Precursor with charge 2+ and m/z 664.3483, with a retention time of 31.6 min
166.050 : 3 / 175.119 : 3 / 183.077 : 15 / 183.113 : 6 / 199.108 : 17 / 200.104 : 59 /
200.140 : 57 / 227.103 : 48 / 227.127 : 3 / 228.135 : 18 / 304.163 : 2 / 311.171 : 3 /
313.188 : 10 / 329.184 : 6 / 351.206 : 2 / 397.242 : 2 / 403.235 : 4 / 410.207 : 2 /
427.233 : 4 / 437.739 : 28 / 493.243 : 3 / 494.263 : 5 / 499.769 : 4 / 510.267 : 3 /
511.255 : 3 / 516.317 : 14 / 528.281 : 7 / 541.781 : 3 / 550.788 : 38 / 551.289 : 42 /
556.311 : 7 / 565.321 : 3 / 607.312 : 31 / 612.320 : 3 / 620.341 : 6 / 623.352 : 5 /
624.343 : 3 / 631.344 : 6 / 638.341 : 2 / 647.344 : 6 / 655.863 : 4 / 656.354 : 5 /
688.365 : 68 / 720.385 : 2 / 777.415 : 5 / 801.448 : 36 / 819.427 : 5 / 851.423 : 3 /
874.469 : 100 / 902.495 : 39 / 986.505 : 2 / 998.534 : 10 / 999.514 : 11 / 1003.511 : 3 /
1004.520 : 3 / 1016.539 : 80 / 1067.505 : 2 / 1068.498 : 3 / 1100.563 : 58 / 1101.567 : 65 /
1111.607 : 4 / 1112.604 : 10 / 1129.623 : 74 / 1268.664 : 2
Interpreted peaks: 607.31 y5 | 720.39 y6 +I | 777.42 y7 +G | 874.47 y8 +P | 437.74 y8²⁺ | 1003.51 y9 +E | 1100.56 y10 +P | 550.79 y10²⁺ | 228.14 b2 +NI | 551.29 b5 +PEP | 541.78 y10-H2O²⁺ | 200.14 a2 | 494.26 internal-PEPGI | 1004.52 y9+i | 1101.57 y10+i
Possible sequences: {"NIPEPGIPESFK": 0.99}
Formula: C61H94N14O19 | Precursor error: +0.1 ppm | Intensity explained: 42% | Backbone bonds with an ion: 6 of 11 | Protein match: DNA-directed RNA polymerase subunit beta (rpoB, A0A0D8FWV3) | Observed mass: 1326.682 Da | Cleavage: one end was not made by the enzyme | Order taken from the database: N1-I2, P8-K12

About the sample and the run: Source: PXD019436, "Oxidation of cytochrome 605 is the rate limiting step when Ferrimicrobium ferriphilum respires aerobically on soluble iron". Sample: Ferrimicrobium acidiphilum DSM 19497. The sample was digested using trypsin. The spectra come from Orbitrap Fusion, and fragmentation was by HCD.